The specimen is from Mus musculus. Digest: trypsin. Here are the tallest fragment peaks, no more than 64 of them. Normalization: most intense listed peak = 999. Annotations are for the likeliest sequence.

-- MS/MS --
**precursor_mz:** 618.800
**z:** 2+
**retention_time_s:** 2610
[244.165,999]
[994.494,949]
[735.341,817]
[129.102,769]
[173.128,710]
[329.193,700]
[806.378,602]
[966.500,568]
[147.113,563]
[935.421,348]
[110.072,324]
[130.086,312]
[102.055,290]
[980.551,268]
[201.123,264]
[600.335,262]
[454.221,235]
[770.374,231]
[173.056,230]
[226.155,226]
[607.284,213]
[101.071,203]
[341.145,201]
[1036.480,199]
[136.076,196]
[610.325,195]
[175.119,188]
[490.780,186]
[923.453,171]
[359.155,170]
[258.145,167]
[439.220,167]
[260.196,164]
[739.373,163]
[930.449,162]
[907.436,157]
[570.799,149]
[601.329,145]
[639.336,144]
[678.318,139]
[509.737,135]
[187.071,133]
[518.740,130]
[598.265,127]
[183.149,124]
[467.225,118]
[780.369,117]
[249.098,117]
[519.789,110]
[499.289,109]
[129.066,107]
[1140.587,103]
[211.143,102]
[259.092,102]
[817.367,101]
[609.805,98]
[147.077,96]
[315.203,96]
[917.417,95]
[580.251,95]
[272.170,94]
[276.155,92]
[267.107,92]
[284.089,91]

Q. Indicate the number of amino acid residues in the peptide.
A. The peptide has 10 residues.

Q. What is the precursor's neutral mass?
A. Using (m/z − 1.00728) × 2, the mass is 1235.585 Da.

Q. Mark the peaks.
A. 147.11 [y1], 276.16 [y2], 439.22 [y3], 639.34 [y5], 770.37 [y6], 907.44 [y7], 454.22 [y7++], 1036.48 [y8], 518.74 [y8++], 201.12 [b2], 467.23 [b4], 598.27 [b5], 129.10 [y1-H2O], 130.09 [y1-NH3], 258.15 [y2-H2O], 509.74 [y8-H2O++], 580.25 [b5-H2O], 780.37 [b7-H2O], 173.13 [a2], 102.06 [imm E], 110.07 [imm H], 136.08 [imm Y]

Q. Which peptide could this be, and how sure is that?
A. TVEHMTVYEK [very high, 99%]
Apparently also in the isolation window: DGEEAGAYDGPR, 2+, precursor 618.76. Ions: 173.06 [b2], 175.12 [y1], 272.17 [y2], 329.19 [y3], 607.28 [y5], 678.32 [y6], 735.34 [y7], 806.38 [y8], 935.42 [y9]